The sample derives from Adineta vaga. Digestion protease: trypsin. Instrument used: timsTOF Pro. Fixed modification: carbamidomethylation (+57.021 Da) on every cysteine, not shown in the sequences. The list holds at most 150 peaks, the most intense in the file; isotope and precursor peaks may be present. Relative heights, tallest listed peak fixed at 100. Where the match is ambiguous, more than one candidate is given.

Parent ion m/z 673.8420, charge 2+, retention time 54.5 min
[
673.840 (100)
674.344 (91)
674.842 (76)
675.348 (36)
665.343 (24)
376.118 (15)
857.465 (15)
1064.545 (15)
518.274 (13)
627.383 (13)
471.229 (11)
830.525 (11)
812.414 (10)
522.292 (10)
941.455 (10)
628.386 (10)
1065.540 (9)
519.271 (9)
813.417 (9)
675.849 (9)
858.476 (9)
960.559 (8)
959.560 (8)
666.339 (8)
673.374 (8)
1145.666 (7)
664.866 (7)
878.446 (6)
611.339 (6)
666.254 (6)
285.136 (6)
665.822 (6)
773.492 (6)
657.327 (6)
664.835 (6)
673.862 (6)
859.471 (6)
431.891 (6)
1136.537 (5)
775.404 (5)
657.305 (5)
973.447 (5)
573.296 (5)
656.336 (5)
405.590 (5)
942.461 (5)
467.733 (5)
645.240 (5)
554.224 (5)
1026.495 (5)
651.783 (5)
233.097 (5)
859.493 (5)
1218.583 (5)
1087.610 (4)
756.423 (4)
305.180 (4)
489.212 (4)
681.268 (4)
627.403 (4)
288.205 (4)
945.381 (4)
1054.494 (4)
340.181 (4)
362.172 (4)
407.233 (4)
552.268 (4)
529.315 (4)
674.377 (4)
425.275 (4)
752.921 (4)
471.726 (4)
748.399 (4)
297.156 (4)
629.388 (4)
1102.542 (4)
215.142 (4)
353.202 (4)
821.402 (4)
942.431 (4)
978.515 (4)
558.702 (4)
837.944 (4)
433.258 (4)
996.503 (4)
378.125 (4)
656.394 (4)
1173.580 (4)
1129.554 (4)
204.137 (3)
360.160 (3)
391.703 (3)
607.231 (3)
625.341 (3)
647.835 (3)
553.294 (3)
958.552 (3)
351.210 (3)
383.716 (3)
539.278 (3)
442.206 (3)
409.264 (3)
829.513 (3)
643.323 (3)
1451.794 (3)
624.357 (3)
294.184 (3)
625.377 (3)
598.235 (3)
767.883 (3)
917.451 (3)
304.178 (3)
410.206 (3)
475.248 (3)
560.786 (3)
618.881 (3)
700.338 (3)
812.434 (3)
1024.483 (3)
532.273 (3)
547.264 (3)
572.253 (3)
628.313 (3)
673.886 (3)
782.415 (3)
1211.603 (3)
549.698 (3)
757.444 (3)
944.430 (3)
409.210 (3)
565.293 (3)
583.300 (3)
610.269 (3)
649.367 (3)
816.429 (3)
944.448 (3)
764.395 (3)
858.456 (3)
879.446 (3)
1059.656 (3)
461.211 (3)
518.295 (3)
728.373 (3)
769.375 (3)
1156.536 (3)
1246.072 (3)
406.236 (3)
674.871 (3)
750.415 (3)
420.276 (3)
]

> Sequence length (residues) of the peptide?
Peptide length = 11 residues.

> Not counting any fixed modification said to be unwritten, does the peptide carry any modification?
None to report.

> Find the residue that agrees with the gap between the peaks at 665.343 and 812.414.
The match is phenylalanine (F): gap 147.071, residue mass 147.068.

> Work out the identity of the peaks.
m/z 305.180: y3 +SAK
m/z 406.236: y4 +T
m/z 944.448: y8
m/z 304.178: b2 +FR
m/z 518.274: b4 +VD
m/z 665.343: b5 +F
m/z 812.414: b6 +F
m/z 941.455: b7 +E
m/z 471.229: b7^2
m/z 664.835: precursor-H2O^2
m/z 673.840: precursor^2
m/z 471.726: b7^2 M+1
m/z 674.344: precursor^2 M+1
m/z 674.842: precursor^2 M+2
m/z 675.348: precursor^2 M+3
m/z 813.417: b6 M+1
m/z 942.461: b7 M+1

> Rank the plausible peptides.
FRVDFFETSAK (near certain, 99%)

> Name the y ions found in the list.
y3, y4 and y8.